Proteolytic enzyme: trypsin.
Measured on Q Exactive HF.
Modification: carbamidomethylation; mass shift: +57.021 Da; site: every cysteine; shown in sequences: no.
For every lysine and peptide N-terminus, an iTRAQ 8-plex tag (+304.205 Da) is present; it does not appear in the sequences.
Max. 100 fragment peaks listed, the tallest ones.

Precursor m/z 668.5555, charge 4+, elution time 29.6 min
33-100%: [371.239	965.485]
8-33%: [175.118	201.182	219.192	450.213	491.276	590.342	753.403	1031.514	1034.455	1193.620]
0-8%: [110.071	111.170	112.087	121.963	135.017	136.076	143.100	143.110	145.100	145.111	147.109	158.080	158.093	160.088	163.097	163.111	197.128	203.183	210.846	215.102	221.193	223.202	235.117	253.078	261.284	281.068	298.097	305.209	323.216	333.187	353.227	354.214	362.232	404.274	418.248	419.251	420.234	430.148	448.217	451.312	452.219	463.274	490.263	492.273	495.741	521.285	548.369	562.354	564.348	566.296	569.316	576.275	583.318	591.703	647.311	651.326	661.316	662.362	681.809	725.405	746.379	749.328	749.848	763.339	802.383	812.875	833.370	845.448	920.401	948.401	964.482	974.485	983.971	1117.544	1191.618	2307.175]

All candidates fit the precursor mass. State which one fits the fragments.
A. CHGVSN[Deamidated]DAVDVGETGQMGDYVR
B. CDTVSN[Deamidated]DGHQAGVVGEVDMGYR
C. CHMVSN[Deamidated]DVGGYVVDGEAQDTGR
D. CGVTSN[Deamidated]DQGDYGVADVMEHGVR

C

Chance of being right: 0.95
Ion assignments:
110.071 imm H
112.087 imm R-NH3
136.076 imm Y
158.093 y1-NH3
175.118 y1
333.187 y3
448.217 y4
576.275 y5
647.311 y6
681.809 b10++
763.339 b11++
812.875 b12++
833.370 y8
920.401 y18++
948.401 y9
1034.455 b6